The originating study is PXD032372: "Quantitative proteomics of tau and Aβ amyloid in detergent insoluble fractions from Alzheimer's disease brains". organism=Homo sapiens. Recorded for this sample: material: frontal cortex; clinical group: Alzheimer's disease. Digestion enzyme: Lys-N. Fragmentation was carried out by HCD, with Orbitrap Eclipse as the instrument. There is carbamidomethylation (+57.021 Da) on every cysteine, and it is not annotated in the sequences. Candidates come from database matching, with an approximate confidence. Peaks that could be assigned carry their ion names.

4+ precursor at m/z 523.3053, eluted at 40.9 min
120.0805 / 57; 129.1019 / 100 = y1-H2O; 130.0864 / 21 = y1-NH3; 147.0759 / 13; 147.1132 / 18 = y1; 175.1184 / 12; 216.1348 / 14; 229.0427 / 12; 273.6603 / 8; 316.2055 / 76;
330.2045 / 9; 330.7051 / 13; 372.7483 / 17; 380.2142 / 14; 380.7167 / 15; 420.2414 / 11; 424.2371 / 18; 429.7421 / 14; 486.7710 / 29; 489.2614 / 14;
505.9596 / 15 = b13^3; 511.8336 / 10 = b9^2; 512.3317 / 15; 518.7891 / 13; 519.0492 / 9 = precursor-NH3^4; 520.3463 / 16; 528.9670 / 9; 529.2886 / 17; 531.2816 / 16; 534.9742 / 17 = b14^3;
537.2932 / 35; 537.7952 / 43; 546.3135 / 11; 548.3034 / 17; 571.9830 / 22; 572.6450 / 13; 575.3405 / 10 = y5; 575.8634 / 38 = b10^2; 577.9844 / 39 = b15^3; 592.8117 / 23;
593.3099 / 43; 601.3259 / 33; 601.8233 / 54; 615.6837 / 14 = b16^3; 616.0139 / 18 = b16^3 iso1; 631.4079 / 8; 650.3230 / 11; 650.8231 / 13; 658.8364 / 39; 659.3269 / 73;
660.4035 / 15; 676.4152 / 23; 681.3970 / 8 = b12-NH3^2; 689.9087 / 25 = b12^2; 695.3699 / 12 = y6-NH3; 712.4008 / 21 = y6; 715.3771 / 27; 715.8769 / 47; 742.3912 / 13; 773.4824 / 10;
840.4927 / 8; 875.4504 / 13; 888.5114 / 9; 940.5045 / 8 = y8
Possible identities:
1. KRIRVGLQAQPMHSELVK - 90%
Precursor mass error: -1.0 ppm; Share of listed intensity explained: 27%; Bonds covered: 8 of 17; Neutral mass: 2089.192 Da; Residues the ladder does not order: K1-A9, P11-M12